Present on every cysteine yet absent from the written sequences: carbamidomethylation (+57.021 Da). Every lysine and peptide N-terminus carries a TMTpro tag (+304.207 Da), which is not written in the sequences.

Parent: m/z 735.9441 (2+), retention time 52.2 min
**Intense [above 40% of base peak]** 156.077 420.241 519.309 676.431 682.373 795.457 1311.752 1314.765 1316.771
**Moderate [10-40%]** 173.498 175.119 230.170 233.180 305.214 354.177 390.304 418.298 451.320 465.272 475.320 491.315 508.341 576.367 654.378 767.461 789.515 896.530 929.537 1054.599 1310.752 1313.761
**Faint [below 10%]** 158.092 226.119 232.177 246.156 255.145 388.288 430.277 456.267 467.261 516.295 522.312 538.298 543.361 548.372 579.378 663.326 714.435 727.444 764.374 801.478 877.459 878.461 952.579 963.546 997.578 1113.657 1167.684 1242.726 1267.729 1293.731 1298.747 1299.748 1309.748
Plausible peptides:
1. DVYLPAGK (very strong, 99%)
Mods: only the fixed ones | Share of listed intensity explained: 39% | Backbone bonds with an ion: 7 of 7 | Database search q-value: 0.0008 | From protein: Myogenesis-regulating glycosidase (Myorg, A6IIV2) | Location: 676-683 | Organism: Rattus norvegicus | Order taken from the database: none
Fragment ions:
m/z 226.119: internal PAG
m/z 305.214: tag ion
m/z 420.241: b1
m/z 451.320: y1
m/z 491.315: a2
m/z 508.341: y2
m/z 519.309: b2
m/z 579.378: y3
m/z 654.378: a3
m/z 676.431: y4
m/z 682.373: b3
m/z 767.461: a4
m/z 789.515: y5
m/z 795.457: b4
m/z 952.579: y6
m/z 963.546: b6

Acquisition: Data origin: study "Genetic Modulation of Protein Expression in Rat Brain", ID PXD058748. Sample species: Rattus norvegicus. Recorded for this sample: material: whole brain. The proteins underwent trypsin digestion. Acquisition details: instrument Orbitrap Fusion, fragmentation HCD.